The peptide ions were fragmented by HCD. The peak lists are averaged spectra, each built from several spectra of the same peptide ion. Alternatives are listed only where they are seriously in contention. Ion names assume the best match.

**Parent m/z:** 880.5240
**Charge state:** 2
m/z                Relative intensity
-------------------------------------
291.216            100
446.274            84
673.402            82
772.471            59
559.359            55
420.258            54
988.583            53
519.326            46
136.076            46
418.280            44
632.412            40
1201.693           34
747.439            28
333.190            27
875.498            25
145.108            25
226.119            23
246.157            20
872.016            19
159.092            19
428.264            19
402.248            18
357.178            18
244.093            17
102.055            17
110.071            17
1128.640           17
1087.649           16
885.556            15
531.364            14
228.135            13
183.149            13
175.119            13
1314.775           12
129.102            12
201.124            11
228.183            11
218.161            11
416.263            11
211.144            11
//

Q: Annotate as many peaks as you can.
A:
102.055	immonium E
145.108	cleaved tag
201.124	internal SL
218.161	a(1)
228.135	internal LN
244.093	internal QD
246.157	b(1)
291.216	y(1)
333.190	b(2)
357.178	internal LQD
402.248	y(2)-H2O
418.280	a(3)
420.258	y(2)
428.264	b(3)-H2O
446.274	b(3)
519.326	y(3)
531.364	a(4)
559.359	b(4)
632.412	y(4)
673.402	b(5)
747.439	y(5)
772.471	b(6)
872.016	p-NH3++
875.498	y(6)
885.556	b(7)
988.583	y(7)
1087.649	y(8)
1128.640	b(9)
1201.693	y(9)
1314.775	y(10)

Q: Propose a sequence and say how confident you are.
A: {"[iTRAQ4plex]-TSLLNVLQDIVEK[iTRAQ4plex]": "99%"}

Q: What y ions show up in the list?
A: y1, y2, y3, y4, y5, y6, y7, y8, y9 and y10.

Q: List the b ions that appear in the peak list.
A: b1, b2, b3, b4, b5, b6, b7 and b9.

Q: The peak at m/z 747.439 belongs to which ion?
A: m/z 747.439 is labelled y(5), which refers to the last 5 residues (DIVEK), charge 1+.